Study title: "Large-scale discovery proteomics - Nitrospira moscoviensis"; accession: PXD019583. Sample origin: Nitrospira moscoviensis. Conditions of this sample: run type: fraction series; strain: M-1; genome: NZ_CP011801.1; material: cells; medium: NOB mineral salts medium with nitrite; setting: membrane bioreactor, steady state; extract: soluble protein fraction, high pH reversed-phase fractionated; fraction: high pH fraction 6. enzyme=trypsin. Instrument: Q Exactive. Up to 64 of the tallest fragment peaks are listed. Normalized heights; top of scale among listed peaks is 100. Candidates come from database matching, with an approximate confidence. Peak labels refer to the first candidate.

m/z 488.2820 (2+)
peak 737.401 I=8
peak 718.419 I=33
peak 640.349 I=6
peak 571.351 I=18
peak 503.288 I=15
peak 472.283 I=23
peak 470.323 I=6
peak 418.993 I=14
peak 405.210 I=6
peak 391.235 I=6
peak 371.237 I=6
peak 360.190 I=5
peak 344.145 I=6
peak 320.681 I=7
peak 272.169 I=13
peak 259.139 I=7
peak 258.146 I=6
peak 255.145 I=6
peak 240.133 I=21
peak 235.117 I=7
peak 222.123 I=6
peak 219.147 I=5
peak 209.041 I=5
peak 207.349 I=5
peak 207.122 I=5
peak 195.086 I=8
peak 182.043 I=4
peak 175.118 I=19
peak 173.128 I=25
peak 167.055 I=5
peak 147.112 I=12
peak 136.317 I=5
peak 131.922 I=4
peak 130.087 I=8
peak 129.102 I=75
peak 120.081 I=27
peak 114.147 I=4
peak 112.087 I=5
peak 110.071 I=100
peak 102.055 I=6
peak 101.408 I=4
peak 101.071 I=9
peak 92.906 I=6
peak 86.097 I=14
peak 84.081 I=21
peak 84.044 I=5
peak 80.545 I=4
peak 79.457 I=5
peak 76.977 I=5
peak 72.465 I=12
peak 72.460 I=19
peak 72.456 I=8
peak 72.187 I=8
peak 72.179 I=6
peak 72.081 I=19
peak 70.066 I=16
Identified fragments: 175.118 (y1), 272.169 (y2), 371.237 (y3), 472.283 (y4), 571.351 (y5), 718.419 (y6), 258.146 (b2), 405.210 (b3), 255.145 (y2-NH3), 240.133 (b2-H2O), 102.055 (a1), 70.066 (immonium P), 72.081 (immonium V), 84.044 (immonium E-H2O), 84.081 (immonium K-NH3), 112.087 (immonium R-NH3), 120.081 (immonium F)
Leading candidate: EKFVTVPR
How sure: 99%
Calculated mass: 974.5549 Da
Bonds covered: 6 of 7
Source protein: CBS domain-containing protein (NITMOv2_1775, A0A0K2GB69)
Species: Nitrospira moscoviensis
Order not fixed by the main ion series: E1-K2